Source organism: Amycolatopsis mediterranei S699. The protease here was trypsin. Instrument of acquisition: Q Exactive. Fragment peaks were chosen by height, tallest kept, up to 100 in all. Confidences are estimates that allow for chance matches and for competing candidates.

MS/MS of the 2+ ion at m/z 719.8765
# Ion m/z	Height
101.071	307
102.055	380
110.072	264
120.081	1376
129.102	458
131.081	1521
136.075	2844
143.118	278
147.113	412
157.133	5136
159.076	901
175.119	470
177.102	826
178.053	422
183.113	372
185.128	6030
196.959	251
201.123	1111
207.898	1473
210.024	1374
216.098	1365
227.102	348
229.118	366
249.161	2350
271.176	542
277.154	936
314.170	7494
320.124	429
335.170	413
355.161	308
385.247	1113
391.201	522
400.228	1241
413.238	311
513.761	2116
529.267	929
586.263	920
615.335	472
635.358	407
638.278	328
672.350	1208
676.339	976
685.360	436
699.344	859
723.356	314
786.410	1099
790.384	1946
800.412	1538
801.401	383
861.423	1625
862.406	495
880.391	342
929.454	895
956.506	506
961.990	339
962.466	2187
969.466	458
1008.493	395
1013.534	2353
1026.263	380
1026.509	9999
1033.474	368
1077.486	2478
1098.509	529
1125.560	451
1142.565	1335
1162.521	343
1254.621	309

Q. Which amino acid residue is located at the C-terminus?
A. K, lysine.

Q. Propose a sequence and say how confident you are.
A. AIEVPEGAGPELEK (very high, 99%)

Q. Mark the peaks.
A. 102.055: imm. E; 129.102: y1-H2O; 147.113: y1; 157.133: a2; 185.128: b2; 201.123: int(EV-CO); 227.102: int(PE); 229.118: int(EV); 314.170: b3; 355.161: int(PEGA); 413.238: b4; 513.761: y10++; 615.335: y5; 672.350: y6; 800.412: y8; 929.454: y9; 1008.493: y10-H2O; 1026.509: y10; 1254.621: y12

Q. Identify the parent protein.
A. Antibiotic biosynthesis monooxygenase (RAM_44680, A0A9R0P6R0), residues 5 to 18.

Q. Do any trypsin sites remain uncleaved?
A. None were missed.